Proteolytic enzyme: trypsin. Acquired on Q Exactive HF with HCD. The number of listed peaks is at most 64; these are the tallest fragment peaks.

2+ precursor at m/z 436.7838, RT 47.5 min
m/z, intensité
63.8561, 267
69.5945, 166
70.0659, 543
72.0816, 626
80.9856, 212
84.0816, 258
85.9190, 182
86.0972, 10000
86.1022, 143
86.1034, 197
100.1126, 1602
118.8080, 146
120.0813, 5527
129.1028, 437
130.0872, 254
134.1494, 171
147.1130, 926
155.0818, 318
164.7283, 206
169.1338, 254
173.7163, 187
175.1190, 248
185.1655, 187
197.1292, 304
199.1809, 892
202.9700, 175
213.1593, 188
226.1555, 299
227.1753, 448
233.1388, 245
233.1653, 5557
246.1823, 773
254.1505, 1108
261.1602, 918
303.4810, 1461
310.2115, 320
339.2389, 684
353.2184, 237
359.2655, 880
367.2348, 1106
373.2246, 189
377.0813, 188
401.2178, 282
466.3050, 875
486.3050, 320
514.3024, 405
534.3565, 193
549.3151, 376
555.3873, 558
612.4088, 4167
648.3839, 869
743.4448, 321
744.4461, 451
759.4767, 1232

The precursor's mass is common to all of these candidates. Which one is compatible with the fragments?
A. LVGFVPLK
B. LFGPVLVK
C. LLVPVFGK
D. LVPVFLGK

B; LFGPVLVK.

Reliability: 99%
Explained peaks: 147.1130: y1, 246.1823: y2, 359.2655: y3, 555.3873: y5, 612.4088: y6, 759.4767: y7, 261.1602: b2, 514.3024: b5, 129.1028: y1-H2O, 130.0872: y1-NH3, 233.1653: a2, 486.3050: a5, 155.0818: int. GP, 169.1338: int. PV-CO, 185.1655: int. VL-CO, 197.1292: int. PV, 213.1593: int. VL, 254.1505: int. GPV, 310.2115: int. PVL, 367.2348: int. GPVL, 401.2178: int. FGPV, 70.0659: imm(P), 72.0816: imm(V), 84.0816: imm(K-NH3), 86.0972: imm(L/I), 120.0813: imm(F)